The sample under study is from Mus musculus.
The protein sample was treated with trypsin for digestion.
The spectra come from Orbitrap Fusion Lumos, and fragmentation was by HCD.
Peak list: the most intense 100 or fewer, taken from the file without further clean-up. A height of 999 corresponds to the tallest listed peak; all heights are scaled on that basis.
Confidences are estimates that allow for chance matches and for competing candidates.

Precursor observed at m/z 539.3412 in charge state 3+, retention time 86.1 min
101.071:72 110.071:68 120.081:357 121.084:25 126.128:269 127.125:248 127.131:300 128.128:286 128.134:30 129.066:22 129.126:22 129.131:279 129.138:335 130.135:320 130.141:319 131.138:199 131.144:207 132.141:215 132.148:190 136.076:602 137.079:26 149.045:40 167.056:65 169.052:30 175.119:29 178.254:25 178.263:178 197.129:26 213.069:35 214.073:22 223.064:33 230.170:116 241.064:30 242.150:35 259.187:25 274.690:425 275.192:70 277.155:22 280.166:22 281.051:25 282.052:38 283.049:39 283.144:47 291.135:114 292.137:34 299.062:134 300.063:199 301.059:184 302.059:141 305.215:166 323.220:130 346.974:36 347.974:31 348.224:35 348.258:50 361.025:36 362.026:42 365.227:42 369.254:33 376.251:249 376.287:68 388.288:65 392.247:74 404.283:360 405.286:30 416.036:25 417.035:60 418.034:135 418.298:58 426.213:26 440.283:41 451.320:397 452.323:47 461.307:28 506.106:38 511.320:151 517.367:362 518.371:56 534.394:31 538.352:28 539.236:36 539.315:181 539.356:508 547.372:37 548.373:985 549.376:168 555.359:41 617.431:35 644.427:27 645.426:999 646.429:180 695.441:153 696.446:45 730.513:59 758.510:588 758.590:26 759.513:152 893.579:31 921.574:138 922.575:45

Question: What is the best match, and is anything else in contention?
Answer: (+304.21)-VIQIYFPK(+304.21)
Confidence: 99%

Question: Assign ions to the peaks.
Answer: 101.071 (imm(Q)); 120.081 (imm(F)); 121.084 (imm(F) M+1); 126.128 (reporter); 127.125 (reporter); 127.131 (reporter); 128.128 (reporter); 128.134 (reporter); 129.126 (reporter); 129.131 (reporter); 129.138 (reporter); 130.135 (reporter); 130.141 (reporter); 131.138 (reporter); 131.144 (reporter); 132.141 (reporter); 132.148 (reporter); 136.076 (imm(Y)); 137.079 (imm(Y) M+1); 242.150 (int. IQ); 274.690 (y2^2+); 275.192 (y2^2+ M+1); 277.155 (int. IY); 305.215 (whole tag); 348.224 (y3^2+); 376.287 (a1); 404.283 (b1); 405.286 (b1 M+1); 451.320 (y1); 452.323 (y1 M+1); 517.367 (b2); 518.371 (b2 M+1); 548.373 (y2); 549.376 (y2 M+1); 617.431 (a3); 645.426 (b3); 646.429 (b3 M+1); 695.441 (y3); 696.446 (y3 M+1); 730.513 (a4); 758.510 (b4); 759.513 (b4 M+1); 893.579 (a5); 921.574 (b5); 922.575 (b5 M+1)

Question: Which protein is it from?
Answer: Small ribosomal subunit protein mS22 (Mrps22, Q9CXW2), residues 191 to 198.

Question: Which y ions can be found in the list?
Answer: y1, y2 and y3.